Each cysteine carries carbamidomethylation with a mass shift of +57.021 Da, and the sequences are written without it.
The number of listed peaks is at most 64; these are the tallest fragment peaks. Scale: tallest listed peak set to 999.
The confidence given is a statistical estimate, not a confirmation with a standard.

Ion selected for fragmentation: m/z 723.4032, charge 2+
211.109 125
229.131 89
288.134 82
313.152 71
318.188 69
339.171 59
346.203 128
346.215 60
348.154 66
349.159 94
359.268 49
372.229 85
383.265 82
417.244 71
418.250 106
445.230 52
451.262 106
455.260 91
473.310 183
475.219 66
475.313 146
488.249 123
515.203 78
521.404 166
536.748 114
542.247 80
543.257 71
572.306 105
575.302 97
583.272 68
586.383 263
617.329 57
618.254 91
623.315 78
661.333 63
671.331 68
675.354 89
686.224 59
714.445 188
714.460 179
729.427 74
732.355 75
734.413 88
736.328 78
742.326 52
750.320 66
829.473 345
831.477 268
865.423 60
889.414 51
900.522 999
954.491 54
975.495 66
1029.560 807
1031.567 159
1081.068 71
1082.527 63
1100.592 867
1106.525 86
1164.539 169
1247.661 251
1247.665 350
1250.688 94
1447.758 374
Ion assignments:
y3	359.268
y4	473.310
y5	586.383
y6	714.445
y7	829.473
y8	900.522
y9	1029.560
y10	1100.592
y11	1247.661
b3	346.215
b4	417.244
b6	617.329
b7	732.355
int. FAE	348.154
int. QLNV	455.260
Potential peptides:
#1 VVFAEADQLNVLK, probability 99%
Mods: none
Elemental formula: C66H108N16O20
Intensity explained: 46%
Backbone bonds with an ion: 9 of 12
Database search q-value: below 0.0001
Precursor neutral mass: 1444.792 Da

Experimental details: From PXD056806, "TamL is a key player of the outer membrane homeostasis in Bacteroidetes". Source organism: Flavobacterium johnsoniae. Proteins were digested with trypsin. Instrument used: timsTOF Pro.